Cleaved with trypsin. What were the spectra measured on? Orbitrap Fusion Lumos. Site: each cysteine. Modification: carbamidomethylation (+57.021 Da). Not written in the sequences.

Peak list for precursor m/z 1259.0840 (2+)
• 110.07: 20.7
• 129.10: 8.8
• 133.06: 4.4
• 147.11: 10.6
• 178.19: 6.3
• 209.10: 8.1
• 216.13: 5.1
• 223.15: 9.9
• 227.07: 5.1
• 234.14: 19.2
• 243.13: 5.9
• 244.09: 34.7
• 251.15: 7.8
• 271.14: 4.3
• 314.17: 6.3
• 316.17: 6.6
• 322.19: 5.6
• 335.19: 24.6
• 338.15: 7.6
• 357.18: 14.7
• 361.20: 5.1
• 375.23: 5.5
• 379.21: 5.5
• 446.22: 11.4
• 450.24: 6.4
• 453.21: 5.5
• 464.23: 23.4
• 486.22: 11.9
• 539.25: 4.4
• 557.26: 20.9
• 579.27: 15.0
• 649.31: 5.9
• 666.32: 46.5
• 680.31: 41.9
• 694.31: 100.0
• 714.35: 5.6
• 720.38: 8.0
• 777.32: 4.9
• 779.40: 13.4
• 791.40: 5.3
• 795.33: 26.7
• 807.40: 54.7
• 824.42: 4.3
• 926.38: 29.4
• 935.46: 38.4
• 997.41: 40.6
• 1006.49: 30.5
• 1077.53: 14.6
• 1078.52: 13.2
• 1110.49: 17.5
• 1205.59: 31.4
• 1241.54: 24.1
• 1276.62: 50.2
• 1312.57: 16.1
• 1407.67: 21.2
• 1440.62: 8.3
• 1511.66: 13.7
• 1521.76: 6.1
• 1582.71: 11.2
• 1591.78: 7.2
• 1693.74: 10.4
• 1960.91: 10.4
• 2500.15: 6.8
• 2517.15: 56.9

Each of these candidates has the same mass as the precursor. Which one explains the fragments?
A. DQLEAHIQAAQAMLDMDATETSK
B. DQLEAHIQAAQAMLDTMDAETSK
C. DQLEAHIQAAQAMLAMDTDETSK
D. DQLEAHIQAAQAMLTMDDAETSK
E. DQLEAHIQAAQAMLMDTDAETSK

Option: C; peptide: DQLEAHIQAAQAMLAMDTDETSK.

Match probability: 0.99
Assigned peaks:
110.07	H immonium
129.10	y1-18
147.11	y1
209.10	int. AH
216.13	y2-18
223.15	int. HI-28
227.07	b2-17
234.14	y2
243.13	int. LE
244.09	b2
251.15	int. HI
271.14	int. QAA
314.17	int. LEA
322.19	int. AHI
335.19	y3
338.15	int. EAH
357.18	b3
379.21	int. HIQ
446.22	y4-18
450.24	int. AHIQ
464.23	y4
486.22	b4
539.25	b5-18
557.26	b5
579.27	y5
666.32	a6
680.31	y6
694.31	b6
777.32	y7-18
779.40	a7
795.33	y7
807.40	b7
926.38	y8
935.46	b8
997.41	y9
1006.49	b9
1077.53	b10
1110.49	y10
1205.59	b11
1241.54	y11
1276.62	b12
1312.57	y12
1407.67	b13
1440.62	y13
1511.66	y14
1582.71	y15
1591.78	b15
1693.74	y16-17
1960.91	y18
2517.15	prec